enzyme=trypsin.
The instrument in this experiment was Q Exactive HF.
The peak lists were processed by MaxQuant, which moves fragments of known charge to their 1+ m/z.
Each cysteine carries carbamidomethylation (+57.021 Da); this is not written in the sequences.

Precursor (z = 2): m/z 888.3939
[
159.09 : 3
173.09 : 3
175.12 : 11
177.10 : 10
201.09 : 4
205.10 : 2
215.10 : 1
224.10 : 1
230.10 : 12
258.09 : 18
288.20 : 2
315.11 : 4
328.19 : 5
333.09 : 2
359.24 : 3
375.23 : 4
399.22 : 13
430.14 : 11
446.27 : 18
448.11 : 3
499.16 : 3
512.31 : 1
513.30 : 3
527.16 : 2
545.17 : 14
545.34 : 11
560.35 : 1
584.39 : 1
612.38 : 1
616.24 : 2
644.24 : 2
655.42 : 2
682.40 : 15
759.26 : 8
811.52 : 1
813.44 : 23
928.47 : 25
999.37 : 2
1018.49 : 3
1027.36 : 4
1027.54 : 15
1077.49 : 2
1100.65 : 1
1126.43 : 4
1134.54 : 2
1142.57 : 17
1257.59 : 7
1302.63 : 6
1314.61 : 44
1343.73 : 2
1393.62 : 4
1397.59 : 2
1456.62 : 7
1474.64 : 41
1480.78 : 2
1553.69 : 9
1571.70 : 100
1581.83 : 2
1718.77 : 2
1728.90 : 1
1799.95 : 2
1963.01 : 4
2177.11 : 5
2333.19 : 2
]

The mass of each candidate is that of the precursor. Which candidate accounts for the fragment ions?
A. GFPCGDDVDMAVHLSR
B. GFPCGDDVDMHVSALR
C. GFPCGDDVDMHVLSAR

B fits best.

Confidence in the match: secure
Explained peaks:
m/z 175.12: y1
m/z 288.20: y2
m/z 359.24: y3
m/z 446.27: y4
m/z 545.34: y5
m/z 682.40: y6
m/z 813.44: y7
m/z 928.47: y8
m/z 1027.54: y9
m/z 1142.57: y10
m/z 1257.59: y11
m/z 1314.61: y12
m/z 1474.64: y13
m/z 1571.70: y14
m/z 1718.77: y15
m/z 205.10: b2
m/z 1456.62: y13-H2O
m/z 1553.69: y14-H2O
m/z 177.10: a2
m/z 215.10: internal-DV
m/z 230.10: internal-PC-CO
m/z 258.09: internal-PC
m/z 315.11: internal-PCG
m/z 333.09: internal-CGD
m/z 430.14: internal-PCGD
m/z 448.11: internal-CGDD
m/z 545.17: internal-PCGDD
m/z 644.24: internal-PCGDDV